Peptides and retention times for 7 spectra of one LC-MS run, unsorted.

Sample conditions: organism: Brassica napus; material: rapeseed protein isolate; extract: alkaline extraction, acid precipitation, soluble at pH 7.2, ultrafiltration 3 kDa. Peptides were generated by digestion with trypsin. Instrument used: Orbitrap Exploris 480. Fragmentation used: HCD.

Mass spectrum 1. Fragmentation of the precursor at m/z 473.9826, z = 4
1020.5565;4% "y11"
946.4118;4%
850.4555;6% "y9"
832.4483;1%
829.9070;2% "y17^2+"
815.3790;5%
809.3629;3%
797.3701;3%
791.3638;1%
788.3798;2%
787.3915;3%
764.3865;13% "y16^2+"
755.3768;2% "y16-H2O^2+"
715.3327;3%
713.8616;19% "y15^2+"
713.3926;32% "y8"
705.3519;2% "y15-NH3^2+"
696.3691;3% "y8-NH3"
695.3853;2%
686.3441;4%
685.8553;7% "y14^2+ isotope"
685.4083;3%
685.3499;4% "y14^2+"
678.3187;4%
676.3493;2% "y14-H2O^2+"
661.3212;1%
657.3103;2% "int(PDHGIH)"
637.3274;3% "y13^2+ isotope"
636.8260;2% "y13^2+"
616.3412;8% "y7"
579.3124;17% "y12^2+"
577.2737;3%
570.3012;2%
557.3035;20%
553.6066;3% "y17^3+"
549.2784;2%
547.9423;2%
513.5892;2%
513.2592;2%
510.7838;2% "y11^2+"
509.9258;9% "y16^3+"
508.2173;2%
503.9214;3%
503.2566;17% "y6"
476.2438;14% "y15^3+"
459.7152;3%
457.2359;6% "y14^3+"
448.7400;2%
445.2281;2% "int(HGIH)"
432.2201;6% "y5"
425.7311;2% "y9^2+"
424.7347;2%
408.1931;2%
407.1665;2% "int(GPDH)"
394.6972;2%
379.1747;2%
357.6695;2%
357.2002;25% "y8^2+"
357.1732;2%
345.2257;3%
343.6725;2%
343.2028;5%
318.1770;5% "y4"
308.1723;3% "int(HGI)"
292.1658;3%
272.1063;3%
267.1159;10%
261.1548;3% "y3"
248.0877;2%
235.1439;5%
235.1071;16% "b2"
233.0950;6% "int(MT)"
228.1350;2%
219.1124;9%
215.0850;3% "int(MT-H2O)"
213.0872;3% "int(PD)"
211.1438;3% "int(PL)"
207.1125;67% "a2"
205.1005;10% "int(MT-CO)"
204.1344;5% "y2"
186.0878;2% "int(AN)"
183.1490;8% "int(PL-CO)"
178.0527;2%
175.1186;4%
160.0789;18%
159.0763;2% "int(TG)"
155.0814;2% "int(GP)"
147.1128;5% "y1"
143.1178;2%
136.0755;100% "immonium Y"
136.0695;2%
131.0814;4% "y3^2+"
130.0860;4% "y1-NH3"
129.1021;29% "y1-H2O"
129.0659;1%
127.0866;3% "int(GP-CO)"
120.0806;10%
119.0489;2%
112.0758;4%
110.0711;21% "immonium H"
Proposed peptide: AYMTGPDHGIHPLANGGGK
Confidence: firm, 99%
Elution time: 34.7 minutes

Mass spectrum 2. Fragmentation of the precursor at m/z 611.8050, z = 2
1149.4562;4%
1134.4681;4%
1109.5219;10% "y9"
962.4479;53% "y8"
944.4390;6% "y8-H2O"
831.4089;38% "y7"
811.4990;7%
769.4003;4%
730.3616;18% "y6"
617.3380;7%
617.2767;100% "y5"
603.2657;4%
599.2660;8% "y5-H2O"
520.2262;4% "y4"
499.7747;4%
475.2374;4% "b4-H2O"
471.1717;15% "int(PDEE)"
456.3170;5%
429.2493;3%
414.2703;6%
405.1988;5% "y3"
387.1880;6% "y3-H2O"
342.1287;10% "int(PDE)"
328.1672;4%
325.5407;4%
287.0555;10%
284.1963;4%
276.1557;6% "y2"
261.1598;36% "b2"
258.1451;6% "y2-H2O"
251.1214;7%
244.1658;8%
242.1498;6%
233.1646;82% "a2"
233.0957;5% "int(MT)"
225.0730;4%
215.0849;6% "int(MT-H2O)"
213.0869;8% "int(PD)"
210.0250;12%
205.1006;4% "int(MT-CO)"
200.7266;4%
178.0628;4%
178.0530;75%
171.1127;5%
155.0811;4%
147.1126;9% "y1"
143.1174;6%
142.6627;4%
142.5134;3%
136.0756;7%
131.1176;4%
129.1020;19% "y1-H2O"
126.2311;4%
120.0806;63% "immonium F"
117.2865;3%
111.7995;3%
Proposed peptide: LFMTLPDEEK
Confidence: firm, 99%
Elution time: 51.0 minutes

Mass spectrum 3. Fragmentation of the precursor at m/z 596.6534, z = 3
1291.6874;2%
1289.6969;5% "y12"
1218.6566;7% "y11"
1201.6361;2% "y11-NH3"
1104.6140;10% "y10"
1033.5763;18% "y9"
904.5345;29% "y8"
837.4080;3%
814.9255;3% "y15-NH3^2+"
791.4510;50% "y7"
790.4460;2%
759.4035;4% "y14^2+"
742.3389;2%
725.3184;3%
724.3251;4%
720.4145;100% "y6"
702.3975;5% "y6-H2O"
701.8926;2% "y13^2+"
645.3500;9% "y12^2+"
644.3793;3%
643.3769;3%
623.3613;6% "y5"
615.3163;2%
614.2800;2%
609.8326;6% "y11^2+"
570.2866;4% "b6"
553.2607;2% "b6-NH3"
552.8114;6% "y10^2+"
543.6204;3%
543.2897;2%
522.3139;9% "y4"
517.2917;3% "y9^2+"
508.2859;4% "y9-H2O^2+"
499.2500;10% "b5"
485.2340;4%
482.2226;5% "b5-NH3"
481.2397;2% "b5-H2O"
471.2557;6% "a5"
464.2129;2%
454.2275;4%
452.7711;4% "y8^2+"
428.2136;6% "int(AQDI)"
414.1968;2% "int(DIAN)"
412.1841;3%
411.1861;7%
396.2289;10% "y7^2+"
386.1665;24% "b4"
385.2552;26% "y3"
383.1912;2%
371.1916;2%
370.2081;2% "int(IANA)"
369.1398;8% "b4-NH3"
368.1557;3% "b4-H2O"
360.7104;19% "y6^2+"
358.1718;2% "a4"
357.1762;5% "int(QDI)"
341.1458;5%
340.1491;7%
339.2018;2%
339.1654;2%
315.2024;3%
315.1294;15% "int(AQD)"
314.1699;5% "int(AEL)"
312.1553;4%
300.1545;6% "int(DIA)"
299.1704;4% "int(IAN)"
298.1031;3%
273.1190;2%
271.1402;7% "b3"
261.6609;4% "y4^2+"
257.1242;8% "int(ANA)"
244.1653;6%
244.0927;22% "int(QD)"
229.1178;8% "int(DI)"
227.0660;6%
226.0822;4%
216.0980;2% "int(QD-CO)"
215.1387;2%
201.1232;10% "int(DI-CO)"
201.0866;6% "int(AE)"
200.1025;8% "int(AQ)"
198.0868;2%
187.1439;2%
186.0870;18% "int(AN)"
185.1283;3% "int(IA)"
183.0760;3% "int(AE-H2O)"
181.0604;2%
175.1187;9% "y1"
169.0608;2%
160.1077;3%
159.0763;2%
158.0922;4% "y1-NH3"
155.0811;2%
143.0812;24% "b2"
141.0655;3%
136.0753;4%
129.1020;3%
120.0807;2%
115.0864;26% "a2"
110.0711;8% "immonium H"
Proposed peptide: AAQDIANAELAPTHPIR
Confidence: firm, 99%
Elution time: 40.9 minutes

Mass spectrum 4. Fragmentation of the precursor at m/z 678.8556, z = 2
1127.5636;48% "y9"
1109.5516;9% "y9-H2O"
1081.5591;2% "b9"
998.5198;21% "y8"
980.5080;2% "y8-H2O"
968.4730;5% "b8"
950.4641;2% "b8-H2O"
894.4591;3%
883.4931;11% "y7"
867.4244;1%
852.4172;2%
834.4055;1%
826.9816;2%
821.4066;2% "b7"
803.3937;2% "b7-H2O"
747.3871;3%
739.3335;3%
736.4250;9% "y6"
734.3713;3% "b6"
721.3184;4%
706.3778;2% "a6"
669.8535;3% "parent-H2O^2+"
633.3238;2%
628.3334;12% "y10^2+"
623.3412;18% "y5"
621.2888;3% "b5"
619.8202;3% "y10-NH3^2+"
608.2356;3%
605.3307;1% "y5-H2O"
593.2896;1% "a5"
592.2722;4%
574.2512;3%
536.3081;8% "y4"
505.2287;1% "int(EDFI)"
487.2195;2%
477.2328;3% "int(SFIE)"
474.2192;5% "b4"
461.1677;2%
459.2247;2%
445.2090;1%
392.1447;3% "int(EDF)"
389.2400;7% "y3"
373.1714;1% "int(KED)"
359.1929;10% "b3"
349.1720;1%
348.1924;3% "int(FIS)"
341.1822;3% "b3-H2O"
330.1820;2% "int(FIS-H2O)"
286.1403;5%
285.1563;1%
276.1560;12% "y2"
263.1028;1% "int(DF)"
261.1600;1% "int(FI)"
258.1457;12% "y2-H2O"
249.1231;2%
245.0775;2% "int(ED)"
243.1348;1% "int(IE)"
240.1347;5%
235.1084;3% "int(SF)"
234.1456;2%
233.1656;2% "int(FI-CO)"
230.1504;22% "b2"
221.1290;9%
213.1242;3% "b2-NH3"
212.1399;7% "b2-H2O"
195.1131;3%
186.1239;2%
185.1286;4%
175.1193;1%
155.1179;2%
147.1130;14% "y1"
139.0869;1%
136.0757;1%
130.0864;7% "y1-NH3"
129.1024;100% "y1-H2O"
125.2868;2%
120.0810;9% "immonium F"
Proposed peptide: TKEDFISFIEK
Confidence: firm, 99%
Elution time: 48.8 minutes

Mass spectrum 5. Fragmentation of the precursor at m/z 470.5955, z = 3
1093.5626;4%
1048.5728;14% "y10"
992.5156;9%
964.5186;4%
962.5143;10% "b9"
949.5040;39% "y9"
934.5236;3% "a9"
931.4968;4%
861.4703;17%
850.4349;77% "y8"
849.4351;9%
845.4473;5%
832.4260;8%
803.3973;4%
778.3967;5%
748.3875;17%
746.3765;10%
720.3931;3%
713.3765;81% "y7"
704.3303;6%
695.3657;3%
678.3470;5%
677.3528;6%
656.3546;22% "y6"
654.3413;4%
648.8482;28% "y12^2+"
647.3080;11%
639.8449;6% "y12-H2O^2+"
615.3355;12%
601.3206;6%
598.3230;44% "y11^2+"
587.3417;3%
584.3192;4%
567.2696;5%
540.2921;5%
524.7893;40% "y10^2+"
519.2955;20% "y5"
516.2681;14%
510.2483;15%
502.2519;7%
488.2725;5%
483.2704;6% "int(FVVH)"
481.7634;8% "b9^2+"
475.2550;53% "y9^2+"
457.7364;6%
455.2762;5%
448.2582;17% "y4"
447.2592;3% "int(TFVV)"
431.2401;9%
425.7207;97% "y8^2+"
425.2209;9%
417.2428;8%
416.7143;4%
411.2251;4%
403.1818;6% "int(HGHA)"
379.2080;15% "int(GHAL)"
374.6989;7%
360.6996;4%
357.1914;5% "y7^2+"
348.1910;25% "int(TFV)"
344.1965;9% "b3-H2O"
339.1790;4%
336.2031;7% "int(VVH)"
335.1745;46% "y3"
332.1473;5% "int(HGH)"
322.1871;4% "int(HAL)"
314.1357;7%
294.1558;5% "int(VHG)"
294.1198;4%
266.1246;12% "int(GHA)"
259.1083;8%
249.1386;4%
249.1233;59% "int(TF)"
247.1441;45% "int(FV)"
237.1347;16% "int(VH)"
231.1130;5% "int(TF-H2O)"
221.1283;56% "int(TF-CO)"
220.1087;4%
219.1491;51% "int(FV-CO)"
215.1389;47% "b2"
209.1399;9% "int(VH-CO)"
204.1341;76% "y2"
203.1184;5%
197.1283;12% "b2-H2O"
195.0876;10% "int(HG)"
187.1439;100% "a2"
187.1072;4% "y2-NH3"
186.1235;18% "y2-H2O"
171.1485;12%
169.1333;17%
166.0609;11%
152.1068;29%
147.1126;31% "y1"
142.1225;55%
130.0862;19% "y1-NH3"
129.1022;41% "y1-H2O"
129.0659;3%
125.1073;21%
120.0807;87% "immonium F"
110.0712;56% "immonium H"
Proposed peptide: LTFVVHGHALMGK
Confidence: firm, 99%
Elution time: 39.1 minutes

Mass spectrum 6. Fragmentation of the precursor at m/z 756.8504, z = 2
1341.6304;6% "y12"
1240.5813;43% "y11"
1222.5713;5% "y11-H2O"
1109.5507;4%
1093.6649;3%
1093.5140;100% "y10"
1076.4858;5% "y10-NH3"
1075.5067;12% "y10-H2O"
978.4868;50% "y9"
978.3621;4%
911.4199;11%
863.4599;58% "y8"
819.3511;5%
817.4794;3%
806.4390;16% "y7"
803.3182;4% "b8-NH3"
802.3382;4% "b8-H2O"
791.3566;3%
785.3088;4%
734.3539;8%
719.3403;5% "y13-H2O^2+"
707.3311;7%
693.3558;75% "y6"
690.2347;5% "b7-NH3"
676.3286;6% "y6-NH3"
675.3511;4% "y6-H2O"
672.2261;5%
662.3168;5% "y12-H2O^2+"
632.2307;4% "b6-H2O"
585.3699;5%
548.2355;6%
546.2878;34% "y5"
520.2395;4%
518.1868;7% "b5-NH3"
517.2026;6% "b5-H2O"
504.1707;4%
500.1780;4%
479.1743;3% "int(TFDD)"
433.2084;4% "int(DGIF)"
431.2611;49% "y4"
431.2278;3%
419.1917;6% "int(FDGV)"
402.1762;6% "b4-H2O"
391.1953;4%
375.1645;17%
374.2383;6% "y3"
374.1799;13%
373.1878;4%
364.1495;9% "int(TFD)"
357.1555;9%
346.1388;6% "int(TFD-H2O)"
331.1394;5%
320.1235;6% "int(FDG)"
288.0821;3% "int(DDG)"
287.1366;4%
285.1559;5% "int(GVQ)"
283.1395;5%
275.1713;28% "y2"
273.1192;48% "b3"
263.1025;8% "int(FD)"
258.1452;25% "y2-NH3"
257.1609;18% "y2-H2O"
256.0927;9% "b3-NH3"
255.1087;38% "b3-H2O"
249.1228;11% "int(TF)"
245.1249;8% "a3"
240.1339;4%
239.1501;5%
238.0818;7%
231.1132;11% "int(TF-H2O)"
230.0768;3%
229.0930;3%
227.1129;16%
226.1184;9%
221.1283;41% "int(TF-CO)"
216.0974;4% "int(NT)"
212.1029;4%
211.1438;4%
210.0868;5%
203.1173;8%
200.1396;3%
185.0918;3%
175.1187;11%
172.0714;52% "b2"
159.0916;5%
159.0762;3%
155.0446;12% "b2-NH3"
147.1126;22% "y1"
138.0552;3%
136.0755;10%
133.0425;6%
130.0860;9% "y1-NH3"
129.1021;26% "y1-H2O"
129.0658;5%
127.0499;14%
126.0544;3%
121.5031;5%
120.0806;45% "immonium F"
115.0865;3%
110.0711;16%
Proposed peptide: GNTFDDGIFDGVQK
Confidence: firm, 99%
Elution time: 51.4 minutes

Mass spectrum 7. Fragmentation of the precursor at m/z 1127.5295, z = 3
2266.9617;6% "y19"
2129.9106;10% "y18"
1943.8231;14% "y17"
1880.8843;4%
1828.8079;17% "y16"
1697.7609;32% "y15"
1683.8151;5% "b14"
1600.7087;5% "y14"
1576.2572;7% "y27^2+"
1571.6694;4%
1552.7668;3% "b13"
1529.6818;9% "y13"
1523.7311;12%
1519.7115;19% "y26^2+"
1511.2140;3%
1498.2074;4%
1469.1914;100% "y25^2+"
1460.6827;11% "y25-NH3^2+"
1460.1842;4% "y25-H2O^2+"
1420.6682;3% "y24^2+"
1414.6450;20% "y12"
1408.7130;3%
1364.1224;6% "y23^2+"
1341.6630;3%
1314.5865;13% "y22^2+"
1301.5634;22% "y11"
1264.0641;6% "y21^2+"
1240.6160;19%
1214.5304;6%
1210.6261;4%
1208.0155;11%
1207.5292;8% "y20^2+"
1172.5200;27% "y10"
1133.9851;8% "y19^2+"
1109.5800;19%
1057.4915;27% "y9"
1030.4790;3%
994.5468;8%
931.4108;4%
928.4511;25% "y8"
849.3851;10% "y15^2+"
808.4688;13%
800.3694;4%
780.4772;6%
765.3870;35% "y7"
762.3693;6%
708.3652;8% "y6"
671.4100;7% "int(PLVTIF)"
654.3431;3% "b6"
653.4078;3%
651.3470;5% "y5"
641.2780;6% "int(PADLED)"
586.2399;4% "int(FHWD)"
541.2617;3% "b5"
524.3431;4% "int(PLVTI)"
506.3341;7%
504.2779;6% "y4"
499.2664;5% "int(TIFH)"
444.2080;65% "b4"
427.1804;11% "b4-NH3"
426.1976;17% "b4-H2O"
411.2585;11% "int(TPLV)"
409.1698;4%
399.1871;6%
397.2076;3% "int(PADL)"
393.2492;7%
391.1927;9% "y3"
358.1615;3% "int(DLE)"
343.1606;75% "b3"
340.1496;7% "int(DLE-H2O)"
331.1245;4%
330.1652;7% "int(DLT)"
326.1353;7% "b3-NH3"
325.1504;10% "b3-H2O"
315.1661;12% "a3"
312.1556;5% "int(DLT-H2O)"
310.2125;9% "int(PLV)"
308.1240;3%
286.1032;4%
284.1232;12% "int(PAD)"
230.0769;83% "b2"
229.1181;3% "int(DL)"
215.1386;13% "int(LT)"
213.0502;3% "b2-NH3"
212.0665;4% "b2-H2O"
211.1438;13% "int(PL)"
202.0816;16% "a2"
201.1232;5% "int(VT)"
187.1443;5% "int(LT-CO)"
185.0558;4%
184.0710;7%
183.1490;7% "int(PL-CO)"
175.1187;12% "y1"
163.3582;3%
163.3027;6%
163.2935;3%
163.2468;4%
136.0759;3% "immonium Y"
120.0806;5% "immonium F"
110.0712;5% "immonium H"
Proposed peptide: NDLTPLVTIFHWDMPADLEDEYGGFLSER
Confidence: firm, 99%
Elution time: 70.1 minutes